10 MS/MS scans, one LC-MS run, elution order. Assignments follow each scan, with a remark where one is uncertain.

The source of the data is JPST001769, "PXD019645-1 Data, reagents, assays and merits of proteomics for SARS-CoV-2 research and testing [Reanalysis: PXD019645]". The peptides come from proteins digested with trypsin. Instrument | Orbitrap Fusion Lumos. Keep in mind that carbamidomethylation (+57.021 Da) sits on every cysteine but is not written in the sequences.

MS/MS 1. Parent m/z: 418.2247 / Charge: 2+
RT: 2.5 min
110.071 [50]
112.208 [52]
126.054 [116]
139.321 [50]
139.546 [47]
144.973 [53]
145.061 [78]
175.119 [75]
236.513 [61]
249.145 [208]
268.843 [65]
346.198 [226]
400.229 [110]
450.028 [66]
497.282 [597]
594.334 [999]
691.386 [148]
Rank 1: GSPPPPQR
Reliability: 0.98
Other contenders: none
Identified fragments:
145.061: b2
175.119: y1
249.145: y4^2+
346.198: y6^2+
400.229: y3
497.282: y4
594.334: y5
691.386: y6

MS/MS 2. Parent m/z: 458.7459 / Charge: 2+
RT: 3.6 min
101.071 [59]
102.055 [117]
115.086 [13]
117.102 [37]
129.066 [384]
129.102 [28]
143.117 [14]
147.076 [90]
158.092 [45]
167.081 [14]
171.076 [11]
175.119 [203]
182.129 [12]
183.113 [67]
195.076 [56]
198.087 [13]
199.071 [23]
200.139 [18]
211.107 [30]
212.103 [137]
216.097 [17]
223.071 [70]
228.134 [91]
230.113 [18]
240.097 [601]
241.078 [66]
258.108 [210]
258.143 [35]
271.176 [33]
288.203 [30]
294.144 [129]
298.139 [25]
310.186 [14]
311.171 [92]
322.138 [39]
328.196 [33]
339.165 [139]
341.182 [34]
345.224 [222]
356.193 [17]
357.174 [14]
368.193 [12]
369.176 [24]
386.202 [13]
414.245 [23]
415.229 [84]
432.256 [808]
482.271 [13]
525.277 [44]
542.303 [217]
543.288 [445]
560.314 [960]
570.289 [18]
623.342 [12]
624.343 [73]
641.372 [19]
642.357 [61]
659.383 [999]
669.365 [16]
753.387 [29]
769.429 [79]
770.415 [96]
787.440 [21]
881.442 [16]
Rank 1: EQVQSGLR
Reliability: 0.99
Other contenders: none
Identified fragments:
101.071: imm Q
102.055: a1
158.092: y1-NH3
175.119: y1
198.087: internal QS-H2O
200.139: internal QV-CO
216.097: internal QS
228.134: internal QV
230.113: a2
240.097: b2-H2O
241.078: b2-NH3
258.108: b2
258.143: internal SGL
271.176: y2-NH3
288.203: y2
328.196: y3-NH3
339.165: b3-H2O
345.224: y3
356.193: internal QVQ
357.174: b3
386.202: internal QSGL
414.245: y4-H2O
415.229: y4-NH3
432.256: y4
542.303: y5-H2O
543.288: y5-NH3
560.314: y5
641.372: y6-H2O
642.357: y6-NH3
659.383: y6
769.429: y7-H2O
770.415: y7-NH3
787.440: y7

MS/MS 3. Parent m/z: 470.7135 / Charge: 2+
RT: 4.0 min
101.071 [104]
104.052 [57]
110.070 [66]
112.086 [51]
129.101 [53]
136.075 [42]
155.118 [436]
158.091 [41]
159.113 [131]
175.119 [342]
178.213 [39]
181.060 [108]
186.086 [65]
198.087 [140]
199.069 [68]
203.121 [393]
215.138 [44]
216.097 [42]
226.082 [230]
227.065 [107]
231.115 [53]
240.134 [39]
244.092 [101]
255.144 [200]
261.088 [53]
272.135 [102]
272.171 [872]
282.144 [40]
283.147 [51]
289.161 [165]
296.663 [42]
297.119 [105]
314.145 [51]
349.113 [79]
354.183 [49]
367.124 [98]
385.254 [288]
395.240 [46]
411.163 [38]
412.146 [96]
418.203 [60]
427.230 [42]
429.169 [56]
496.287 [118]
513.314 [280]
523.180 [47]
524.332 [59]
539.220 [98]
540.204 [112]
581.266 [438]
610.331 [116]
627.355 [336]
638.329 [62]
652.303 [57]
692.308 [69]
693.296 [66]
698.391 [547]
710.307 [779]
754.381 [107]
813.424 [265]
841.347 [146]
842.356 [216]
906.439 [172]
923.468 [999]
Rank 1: VMEYENR
Reliability: 0.99
Other contenders: none
Identified fragments:
104.052: imm M
112.086: imm R-NH3
136.075: imm Y
158.091: y1-NH3
175.119: y1
203.121: a2
231.115: b2
272.135: y2-NH3
289.161: y2
418.203: y3
581.266: y4
710.307: y5
841.347: y6

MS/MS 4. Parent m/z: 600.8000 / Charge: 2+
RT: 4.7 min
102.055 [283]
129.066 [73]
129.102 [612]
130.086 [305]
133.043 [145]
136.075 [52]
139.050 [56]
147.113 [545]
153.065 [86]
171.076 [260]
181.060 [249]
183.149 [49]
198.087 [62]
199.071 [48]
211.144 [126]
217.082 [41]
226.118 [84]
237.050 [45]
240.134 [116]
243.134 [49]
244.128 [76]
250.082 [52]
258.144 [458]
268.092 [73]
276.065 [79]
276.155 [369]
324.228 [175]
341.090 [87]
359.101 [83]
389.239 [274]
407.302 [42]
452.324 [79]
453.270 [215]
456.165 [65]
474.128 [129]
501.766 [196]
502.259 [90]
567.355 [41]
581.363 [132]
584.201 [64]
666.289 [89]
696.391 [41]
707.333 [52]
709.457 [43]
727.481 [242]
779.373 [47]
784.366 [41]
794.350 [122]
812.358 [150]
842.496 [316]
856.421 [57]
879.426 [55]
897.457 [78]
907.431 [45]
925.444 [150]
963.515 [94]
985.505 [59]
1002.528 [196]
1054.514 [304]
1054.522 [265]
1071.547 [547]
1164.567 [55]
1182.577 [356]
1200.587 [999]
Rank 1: KSFSQM[+15.9949]ISEK
Reliability: 0.40
Other contenders: KSFSQM[+15.9949]SIEK (0.20)
The order of two neighbouring residues is in doubt.
Identified fragments, taking the likeliest candidate:
102.055: imm E
129.102: y1-H2O
130.086: y1-NH3
147.113: y1
258.144: y2-H2O
276.155: y2
907.431: b8-H2O
925.444: b8
1200.587: precursor

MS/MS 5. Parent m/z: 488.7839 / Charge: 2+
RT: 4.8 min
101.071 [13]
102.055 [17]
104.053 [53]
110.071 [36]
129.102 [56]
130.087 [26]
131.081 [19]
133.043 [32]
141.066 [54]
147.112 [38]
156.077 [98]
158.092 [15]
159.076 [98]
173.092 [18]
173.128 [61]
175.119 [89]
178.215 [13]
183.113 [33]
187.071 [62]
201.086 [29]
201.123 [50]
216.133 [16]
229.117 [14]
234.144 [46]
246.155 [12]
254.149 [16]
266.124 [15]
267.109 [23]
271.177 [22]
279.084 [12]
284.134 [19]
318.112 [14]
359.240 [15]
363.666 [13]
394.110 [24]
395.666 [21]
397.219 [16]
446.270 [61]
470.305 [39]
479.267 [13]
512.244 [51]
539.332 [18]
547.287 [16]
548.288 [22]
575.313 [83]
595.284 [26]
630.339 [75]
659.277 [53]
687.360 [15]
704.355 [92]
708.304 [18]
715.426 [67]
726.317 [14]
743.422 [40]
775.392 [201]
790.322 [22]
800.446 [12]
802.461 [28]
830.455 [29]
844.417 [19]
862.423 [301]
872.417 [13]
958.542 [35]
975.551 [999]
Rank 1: RTLVCLSK
Reliability: 0.90
Other contenders: none
Identified fragments:
129.102: y1-H2O
130.087: y1-NH3
133.043: imm C(cam)
147.112: y1
216.133: y2-H2O
234.144: y2
470.305: b4
630.339: b5
715.426: a6
743.422: b6
802.461: a7
830.455: b7

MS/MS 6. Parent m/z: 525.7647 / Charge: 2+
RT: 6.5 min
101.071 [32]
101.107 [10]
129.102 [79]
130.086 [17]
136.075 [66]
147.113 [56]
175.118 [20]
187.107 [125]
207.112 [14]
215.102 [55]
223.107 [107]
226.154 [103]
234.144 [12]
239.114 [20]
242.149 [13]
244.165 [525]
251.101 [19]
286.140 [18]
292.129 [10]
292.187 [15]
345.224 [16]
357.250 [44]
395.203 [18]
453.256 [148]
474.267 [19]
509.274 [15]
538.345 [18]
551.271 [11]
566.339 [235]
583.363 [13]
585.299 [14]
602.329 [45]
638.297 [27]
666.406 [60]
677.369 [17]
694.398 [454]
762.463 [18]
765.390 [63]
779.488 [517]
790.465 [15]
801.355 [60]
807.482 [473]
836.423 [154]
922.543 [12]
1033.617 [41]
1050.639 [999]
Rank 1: DVAYQEAVR
Reliability: 0.90
Other contenders: none
Identified fragments:
101.071: imm Q
136.075: imm Y
175.118: y1
187.107: a2
215.102: b2
286.140: b3
345.224: y3
474.267: y4
585.299: y5-NH3
602.329: y5
765.390: y6
836.423: y7

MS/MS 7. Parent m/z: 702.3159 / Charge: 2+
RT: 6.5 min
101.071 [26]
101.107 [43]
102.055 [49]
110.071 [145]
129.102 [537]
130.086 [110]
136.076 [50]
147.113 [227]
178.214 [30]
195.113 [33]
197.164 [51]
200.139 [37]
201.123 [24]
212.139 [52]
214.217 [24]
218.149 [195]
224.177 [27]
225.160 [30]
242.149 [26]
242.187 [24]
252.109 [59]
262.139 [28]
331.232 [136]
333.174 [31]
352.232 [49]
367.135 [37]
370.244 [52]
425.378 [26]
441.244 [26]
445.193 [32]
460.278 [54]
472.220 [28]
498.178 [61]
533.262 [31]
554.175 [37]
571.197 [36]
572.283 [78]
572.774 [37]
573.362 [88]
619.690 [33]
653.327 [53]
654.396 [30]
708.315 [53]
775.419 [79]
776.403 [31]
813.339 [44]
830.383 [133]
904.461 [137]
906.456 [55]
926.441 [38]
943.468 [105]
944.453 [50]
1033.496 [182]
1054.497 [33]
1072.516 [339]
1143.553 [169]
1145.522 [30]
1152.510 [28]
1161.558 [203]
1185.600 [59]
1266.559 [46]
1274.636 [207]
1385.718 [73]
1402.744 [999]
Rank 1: HNDMPIYEAADK
Reliability: 0.99
Other contenders: none
Identified fragments:
101.107: imm K
102.055: imm E
110.071: imm H
129.102: y1-H2O
130.086: y1-NH3
136.076: imm Y
147.113: y1
252.109: b2
262.139: y2
333.174: y3
367.135: b3
498.178: b4
533.262: y5
708.315: b6
906.456: y8
1152.510: y10
1266.559: y11

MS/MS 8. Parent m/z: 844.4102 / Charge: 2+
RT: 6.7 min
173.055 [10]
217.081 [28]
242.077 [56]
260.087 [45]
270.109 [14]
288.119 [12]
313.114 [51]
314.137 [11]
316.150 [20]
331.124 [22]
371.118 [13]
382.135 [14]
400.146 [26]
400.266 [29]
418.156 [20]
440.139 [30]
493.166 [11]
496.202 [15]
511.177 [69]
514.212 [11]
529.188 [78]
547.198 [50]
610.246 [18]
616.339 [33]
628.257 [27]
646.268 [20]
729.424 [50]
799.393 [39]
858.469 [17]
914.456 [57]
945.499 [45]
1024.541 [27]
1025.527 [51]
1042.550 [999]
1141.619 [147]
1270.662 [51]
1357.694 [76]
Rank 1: DGSASEVPSELSERPK
Reliability: 0.99
Other contenders: none
Identified fragments:
173.055: b2
217.081: internal SE
242.077: b3-H2O
260.087: b3
270.109: internal ASE-H2O
288.119: internal ASE
313.114: b4-H2O
316.150: internal SEV
331.124: b4
400.146: b5-H2O
400.266: y3
418.156: b5
529.188: b6-H2O
547.198: b6
616.339: y5
628.257: b7-H2O
646.268: b7
729.424: y6
858.469: y7
945.499: y8
1024.541: y9-H2O
1025.527: y9-NH3
1042.550: y9
1141.619: y10
1270.662: y11
1357.694: y12

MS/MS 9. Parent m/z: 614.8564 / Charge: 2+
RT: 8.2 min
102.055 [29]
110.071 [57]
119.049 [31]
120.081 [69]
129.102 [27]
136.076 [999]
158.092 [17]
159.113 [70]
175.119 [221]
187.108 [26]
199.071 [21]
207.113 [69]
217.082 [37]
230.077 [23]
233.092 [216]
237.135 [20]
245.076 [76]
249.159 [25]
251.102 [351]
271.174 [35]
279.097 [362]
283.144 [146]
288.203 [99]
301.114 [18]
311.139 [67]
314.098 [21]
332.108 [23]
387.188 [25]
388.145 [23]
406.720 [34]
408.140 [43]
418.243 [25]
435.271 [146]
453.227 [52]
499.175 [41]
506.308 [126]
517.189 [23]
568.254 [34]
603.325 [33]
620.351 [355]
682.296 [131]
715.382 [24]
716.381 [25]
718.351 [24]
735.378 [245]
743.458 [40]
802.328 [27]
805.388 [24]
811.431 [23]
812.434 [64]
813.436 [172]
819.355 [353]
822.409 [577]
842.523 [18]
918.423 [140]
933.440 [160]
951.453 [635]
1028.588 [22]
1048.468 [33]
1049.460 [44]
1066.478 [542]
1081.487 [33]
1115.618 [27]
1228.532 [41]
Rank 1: LSADVKPFVPR
Reliability: 0.65
Other contenders: none
Identified fragments:
120.081: imm F
158.092: y1-NH3
175.119: y1
387.188: b4
743.458: y6
842.523: y7
1028.588: y9
1115.618: y10

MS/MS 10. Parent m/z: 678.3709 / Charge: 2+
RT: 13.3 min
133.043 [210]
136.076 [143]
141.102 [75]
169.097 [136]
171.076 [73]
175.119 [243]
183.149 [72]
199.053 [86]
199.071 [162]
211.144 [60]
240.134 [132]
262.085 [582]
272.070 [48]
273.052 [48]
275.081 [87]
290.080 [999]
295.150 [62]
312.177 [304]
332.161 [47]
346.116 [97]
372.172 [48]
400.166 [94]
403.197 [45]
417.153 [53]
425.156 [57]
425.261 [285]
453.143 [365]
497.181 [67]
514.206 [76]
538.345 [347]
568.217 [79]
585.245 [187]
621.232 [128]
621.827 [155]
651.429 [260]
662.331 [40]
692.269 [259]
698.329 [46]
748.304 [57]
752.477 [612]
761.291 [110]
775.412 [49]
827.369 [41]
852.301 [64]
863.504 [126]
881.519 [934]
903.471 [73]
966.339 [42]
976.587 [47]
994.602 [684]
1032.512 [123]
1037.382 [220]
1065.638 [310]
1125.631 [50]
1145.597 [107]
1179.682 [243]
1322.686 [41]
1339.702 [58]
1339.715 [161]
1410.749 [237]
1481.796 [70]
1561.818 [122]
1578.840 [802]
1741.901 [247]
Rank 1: LPLEQLNEMIR
Reliability: 0.90
Other contenders: none
Identified fragments:
175.119: y1
183.149: a2
211.144: b2
621.827: y10^2+
662.331: y5
775.412: y6
903.471: y7
1032.512: y8
1145.597: y9